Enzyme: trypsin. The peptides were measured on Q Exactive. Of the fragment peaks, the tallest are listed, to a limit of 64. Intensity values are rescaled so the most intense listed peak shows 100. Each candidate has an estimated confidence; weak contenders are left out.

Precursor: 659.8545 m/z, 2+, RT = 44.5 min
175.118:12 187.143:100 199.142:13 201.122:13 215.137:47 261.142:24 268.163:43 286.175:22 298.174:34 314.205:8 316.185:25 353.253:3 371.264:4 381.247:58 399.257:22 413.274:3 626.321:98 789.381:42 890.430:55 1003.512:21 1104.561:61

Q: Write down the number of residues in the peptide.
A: 12 amino acid residues.

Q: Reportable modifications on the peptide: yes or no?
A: No.

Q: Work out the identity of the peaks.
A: y1 +R 175.118; y6 626.321; y7 +Y 789.381; y8 +T 890.430; y9 +I 1003.512; y10 +T 1104.561; b2 +TI 215.137; b3 +T 316.185; b3-18 298.174; a2 187.143

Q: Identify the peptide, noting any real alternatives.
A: TITITYPADPAR
How sure: 99%

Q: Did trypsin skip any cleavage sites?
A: Count: 0.